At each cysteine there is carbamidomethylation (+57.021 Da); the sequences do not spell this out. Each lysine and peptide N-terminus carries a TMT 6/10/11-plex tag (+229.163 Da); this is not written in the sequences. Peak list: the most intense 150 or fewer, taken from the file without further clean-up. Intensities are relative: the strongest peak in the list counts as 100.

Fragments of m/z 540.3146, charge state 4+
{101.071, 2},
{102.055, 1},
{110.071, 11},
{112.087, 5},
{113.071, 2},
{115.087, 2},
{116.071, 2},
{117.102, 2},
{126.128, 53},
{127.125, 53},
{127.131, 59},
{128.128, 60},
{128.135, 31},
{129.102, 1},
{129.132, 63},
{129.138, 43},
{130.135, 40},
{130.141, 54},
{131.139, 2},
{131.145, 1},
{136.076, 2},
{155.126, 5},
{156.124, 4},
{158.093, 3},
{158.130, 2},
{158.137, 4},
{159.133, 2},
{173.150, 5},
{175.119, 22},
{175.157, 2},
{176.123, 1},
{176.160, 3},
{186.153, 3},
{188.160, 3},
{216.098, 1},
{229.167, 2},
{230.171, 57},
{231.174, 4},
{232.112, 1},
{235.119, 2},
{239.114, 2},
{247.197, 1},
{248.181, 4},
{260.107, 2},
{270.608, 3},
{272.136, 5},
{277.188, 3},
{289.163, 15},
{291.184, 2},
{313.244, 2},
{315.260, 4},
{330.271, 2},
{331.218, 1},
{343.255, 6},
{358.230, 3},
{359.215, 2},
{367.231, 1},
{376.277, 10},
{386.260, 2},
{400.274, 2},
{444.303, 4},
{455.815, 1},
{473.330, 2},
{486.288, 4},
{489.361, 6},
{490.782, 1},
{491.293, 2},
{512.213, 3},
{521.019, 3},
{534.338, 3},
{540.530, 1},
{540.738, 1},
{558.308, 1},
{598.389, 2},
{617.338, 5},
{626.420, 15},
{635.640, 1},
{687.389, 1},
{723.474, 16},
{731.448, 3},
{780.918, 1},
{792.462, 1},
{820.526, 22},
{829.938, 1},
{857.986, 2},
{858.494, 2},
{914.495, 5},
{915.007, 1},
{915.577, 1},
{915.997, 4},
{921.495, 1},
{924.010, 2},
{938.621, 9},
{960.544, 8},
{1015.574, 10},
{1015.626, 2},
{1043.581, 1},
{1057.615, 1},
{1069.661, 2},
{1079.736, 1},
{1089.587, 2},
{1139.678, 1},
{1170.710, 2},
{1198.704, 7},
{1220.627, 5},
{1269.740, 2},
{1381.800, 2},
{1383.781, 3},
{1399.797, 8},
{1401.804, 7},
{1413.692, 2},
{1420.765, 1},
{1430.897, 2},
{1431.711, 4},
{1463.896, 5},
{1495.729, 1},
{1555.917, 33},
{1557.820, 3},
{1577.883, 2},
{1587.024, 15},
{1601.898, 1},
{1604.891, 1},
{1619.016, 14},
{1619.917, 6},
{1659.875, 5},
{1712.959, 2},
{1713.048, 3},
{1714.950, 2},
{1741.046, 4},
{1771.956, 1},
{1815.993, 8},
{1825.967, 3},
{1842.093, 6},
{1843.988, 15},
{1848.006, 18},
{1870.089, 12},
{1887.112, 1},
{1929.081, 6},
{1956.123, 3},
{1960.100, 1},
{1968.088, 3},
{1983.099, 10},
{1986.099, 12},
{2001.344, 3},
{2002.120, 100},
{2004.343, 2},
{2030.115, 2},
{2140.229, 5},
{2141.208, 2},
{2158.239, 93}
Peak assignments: 175.12 (y1) | 289.16 (y2) | 960.54 (y6) | 1089.59 (y7) | 1220.63 (y8) | 1577.88 (y9) | 1714.95 (y10) | 1815.99 (y11) | 343.26 (b1) | 444.30 (b2) | 291.18 (b3 2+) | 938.62 (b4) | 1069.66 (b5) | 1198.70 (b6) | 1269.74 (b7) | 1383.78 (b8) | 1741.05 (b9) | 1870.09 (b10) | 158.09 (y1-NH3) | 272.14 (y2-NH3) | 315.26 (a1) | 1170.71 (a6) | 1713.05 (a9) | 1842.09 (a10) | 2158.24 (precursor) | 102.06 (imm E) | 110.07 (imm H) | 112.09 (imm R-NH3) | 230.17 (tag ion) | 126.13 (tag reporter) | 127.13 (tag reporter) | 127.13 (tag reporter) | 128.13 (tag reporter) | 128.14 (tag reporter) | 129.13 (tag reporter) | 129.14 (tag reporter) | 130.14 (tag reporter) | 130.14 (tag reporter) | 131.14 (tag reporter) | 131.15 (tag reporter) | 176.12 (y1 13C) | 231.17 (tag ion 13C)
Top candidate: LTHKMEANKENR (confidence 99%)
Formula: C84[13C]12H163N24[15N]3O26S | Precursor mass error: -0.2 ppm | Explained intensity: 59% | Protein match: Stathmin (STMN1, P16949) | Protein positions: 101-112 | Taxon: Homo sapiens | Order taken from the database: none

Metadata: The sample was sourced from Homo sapiens. Conditions of this sample: strain: iPSC line with NKX2-1 GFP and SFTPC tdTomato reporters; material: iPSC-derived alveolar epithelial type 2 cells; genotype: doxycycline-inducible KRAS G12D in AAVS1; extract: whole proteome; tmt mix: doxycycline vs vehicle. Digested with trypsin. Instrument of acquisition: Q Exactive HF-X. The software merged each recognised isotope cluster into one peak at charge 1.